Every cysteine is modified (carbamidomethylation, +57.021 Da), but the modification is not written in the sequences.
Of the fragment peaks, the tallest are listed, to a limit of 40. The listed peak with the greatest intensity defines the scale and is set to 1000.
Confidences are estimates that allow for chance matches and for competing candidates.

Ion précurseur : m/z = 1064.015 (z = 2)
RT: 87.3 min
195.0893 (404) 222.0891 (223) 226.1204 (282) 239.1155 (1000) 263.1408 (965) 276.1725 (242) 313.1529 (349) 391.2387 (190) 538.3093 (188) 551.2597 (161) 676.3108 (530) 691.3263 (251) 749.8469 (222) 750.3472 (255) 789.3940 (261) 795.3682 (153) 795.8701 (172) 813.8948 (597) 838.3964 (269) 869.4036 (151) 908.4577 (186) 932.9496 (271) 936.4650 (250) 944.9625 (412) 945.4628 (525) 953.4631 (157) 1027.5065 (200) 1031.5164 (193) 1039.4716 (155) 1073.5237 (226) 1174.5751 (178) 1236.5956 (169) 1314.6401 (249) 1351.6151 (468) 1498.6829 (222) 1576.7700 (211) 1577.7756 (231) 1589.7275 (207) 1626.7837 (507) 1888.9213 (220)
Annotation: {"b2": 239.12, "y2": 263.14, "PQS internal": 313.15, "y3": 391.24, "y4": 538.31, "b5": 551.26, "PQSPHE internal": 676.31, "b13++": 795.37, "b13++ iso1": 795.87, "b15++": 932.95, "y15++": 944.96, "y15++ iso1": 945.46, "y7": 953.46, "b9": 1027.51, "b10": 1174.58, "y12": 1576.77, "y12 iso1": 1577.78, "b13": 1589.73, "y15": 1888.92}
Match: THPQSPHEIFHYDFKPF [90%]
Formula: C102H135N25O26 | Monoisotopic mass: 2126.0010 Da | Share of listed intensity explained: 52% | Bond coverage: 7 of 16 | Neutral mass: 2126.015 Da

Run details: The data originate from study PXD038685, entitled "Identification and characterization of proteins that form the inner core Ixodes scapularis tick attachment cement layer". Species in the dataset: Ixodes scapularis and Oryctolagus cuniculus. Experimental condition: extract: urea protein extract, trypsin digest. The proteins underwent trypsin digestion. Instrument used: Q Exactive HF.